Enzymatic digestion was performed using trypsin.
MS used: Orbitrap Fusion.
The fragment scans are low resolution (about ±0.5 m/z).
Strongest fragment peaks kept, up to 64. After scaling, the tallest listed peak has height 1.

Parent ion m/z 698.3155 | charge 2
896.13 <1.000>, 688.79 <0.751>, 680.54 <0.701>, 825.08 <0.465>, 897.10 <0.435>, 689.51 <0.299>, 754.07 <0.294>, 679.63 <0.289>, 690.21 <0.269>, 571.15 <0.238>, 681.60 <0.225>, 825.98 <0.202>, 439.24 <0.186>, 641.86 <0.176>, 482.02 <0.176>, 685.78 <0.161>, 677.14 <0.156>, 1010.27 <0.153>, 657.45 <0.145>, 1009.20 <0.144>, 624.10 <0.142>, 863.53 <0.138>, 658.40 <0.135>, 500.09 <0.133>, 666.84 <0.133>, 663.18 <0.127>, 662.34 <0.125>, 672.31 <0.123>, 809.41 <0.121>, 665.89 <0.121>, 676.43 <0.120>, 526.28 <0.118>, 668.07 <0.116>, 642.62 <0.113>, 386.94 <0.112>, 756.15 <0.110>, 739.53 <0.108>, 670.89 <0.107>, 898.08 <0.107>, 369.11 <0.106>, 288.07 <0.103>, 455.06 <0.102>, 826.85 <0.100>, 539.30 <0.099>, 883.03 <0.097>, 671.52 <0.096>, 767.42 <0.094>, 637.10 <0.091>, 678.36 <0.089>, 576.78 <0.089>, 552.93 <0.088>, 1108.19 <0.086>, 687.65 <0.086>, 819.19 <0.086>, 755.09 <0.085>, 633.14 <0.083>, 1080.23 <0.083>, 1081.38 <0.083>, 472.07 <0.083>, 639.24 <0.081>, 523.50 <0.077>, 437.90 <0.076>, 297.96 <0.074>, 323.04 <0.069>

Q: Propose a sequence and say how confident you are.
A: {"EGEAIAADM[Oxidation]GM[Oxidation]LR": "very high"}

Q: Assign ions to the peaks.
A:
288.07: y2
639.24: y5
754.07: y6
825.08: y7
896.13: y8
1009.20: y9
1080.23: y10
386.94: b4
500.09: b5
571.15: b6
1108.19: b11
297.96: b3-H2O
482.02: b5-H2O
624.10: b7-H2O
472.07: a5
755.09: y6 13C
825.98: y7 13C
897.10: y8 13C